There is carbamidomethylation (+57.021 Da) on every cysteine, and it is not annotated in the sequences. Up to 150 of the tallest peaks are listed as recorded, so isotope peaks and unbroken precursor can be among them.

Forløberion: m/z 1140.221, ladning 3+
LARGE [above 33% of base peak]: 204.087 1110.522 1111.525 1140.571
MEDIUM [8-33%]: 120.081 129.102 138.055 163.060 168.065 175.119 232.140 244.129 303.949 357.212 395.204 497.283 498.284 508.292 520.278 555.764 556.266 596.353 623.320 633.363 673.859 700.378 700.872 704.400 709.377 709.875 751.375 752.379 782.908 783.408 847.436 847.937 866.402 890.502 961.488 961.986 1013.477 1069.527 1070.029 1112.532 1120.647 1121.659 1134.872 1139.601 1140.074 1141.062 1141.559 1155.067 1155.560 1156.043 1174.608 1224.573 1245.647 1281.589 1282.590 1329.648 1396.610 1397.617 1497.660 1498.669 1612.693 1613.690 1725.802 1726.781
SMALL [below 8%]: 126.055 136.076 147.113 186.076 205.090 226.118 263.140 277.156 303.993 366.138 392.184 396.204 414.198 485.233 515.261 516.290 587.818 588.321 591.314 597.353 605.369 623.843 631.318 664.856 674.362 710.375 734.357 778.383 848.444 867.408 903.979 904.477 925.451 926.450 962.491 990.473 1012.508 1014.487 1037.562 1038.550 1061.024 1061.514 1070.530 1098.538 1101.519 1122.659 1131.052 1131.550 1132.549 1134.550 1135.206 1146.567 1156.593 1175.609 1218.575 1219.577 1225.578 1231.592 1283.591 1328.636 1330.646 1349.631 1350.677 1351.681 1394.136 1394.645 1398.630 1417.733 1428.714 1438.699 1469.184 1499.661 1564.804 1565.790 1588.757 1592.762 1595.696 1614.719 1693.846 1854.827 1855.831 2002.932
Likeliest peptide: KDLYLASVFHATAFELDTDGNPFDQDIYGR
Confidence in the match: very strong
Modifications: none | Formula: C155H224N38O50 | Backbone bonds with an ion: 27 of 29 | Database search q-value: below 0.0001 | Taxon: Homo sapiens | Order not fixed by the main ion series: K1-D2, S7-V8
Peak assignments:
immonium F	120.081
immonium Y	136.076
y1	175.119
b2-H2O	226.118
y2	232.140
b2	244.129
internal LY	277.156
b3	357.212
internal DLY	392.184
y3	395.204
y3 13C	396.204
y4	508.292
b4	520.278
y9^2+	555.764
y9^2+ 13C	556.266
b10^2+	587.818
b10^2+ 13C	588.321
a5	605.369
y5	623.320
b5	633.363
b12-H2O^2+	664.856
b12^2+	673.859
b12^2+ 13C	674.362
b13-H2O^2+	700.378
b6	704.400
b13^2+	709.377
b13^2+ 13C	709.875
b13^2+ 13C2	710.375
y6-NH3	734.357
y6	751.375
y6 13C	752.379
b14^2+	782.908
b14^2+ 13C	783.408
b15^2+	847.436
b15^2+ 13C	847.937
b15^2+ 13C2	848.444
y7	866.402
y7 13C	867.408
b8	890.502
b16^2+	903.979
b16^2+ 13C	904.477
b17^2+	961.488
b17^2+ 13C	961.986
b17^2+ 13C2	962.491
y8	1013.477
y8 13C	1014.487
b9	1037.562
b19-NH3^2+	1061.024
b19^2+	1069.527
b19^2+ 13C	1070.029
b19^2+ 13C2	1070.530
y9	1110.522
y9 13C	1111.525
y9 13C2	1112.532
precursor-NH3^3+	1134.550
b21^2+	1155.067
b21^2+ 13C	1155.560
b10	1174.608
b10 13C	1175.609
y10	1224.573
y10 13C	1225.578
b11	1245.647
y11	1281.589
y11 13C	1282.590
y11 13C2	1283.591
y12	1396.610
y12 13C	1397.617
y12 13C2	1398.630
b13	1417.733
y13	1497.660
y13 13C	1498.669
y13 13C2	1499.661
b14	1564.804
y14	1612.693
y14 13C	1613.690
b15	1693.846
y16	1854.827
y16 13C	1855.831

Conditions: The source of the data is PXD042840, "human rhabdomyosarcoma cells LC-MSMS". Organism: Homo sapiens. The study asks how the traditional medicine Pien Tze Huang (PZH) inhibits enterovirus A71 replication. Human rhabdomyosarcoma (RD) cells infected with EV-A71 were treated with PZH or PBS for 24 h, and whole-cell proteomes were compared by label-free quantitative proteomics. Sample details: strain: RD cell line; EV-A71 strain H; material: cells; medium: DMEM with 2% FBS; treatment: EV-A71 infection + Pien Tze Huang; dose: 20 µg/mL Pien Tze Huang; MOI 0.01; time: 24 h. Protease for the digest: trypsin. The fragmentation method was HCD, and the measurements were made on Q Exactive HF.